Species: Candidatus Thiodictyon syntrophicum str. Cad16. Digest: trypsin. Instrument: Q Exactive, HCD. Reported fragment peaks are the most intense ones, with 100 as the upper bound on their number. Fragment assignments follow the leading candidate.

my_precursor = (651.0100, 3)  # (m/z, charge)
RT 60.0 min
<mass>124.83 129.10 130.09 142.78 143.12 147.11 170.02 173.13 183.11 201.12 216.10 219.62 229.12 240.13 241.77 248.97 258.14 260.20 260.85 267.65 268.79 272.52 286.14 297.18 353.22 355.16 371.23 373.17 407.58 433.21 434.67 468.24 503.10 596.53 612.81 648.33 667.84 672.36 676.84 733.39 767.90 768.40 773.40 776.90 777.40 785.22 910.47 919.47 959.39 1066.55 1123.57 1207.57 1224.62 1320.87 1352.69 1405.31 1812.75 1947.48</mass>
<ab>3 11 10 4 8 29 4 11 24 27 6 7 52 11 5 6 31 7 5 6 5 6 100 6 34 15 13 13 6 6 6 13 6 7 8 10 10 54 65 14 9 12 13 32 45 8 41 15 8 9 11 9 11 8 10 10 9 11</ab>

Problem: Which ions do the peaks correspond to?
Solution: y1-H2O (129.10), y1-NH3 (130.09), y1 (147.11), a2 (201.12), internal-TGG (216.10), b2 (229.12), a3 (258.14), y2 (260.20), b3 (286.14), internal-GLSL (371.23), internal-DGLS (373.17), b5-H2O (468.24), y12^2 (612.81), y13^2 (648.33), y14-H2O^2 (667.84), y6 (672.36), y14^2 (676.84), y15^2 (733.39), y16-H2O^2 (767.90), y16-H2O^2 isotope (768.40), y7 (773.40), y16^2 (776.90), y16^2 isotope (777.40), y8 (910.47), y19^2 (919.47), y10 (1066.55), y11 (1123.57), y12 (1224.62), y14 (1352.69)

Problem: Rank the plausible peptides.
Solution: IDGLSLGATGGVHTPEDAIK - 99%

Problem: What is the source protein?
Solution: Dihydroorotate dehydrogenase (THSYN_04345, A0A2K8U3V3), residues 239 to 258.